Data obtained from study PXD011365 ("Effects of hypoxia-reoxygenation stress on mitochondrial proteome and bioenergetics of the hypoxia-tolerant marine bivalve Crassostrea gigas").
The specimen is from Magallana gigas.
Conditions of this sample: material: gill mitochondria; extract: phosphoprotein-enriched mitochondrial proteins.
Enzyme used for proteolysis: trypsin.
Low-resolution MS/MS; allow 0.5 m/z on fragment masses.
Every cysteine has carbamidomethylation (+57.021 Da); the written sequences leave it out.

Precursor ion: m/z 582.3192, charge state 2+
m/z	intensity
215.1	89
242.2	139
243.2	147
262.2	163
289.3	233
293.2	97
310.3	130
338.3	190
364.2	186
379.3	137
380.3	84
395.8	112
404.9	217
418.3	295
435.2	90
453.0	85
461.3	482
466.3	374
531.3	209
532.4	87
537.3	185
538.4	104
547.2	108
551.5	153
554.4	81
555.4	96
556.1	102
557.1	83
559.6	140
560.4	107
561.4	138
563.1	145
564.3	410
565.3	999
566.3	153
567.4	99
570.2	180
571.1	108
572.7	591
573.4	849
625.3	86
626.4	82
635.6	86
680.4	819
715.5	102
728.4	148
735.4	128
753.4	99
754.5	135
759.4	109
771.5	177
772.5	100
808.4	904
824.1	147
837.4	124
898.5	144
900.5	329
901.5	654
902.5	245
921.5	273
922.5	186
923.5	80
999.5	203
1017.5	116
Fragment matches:
289.3,y3 +AAK
418.3,y4 +E
680.4,y6 +VY
808.4,y7 +Q
404.9,y7^2
921.5,y8 +I
461.3,y8^2
243.2,b2 +EL
1017.5,b9
564.3,y5-NH3
338.3,b3-H2O
466.3,b4-H2O
565.3,b5-H2O
728.4,b6-H2O
999.5,b9-H2O
215.1,a2
573.4,precursor-H2O^2
922.5,y8 isotope
Ranking: {"ELIQVYEAAK": 0.99}
Mods: none; Elemental formula: C53H86N12O17; Calculated monoisotopic mass: 1162.6234 Da; Precursor error: +0.4 ppm; Bond coverage: 6 of 9; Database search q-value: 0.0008; Source protein: Receptor ligand binding region domain-containing protein (A0A8W8KBL8)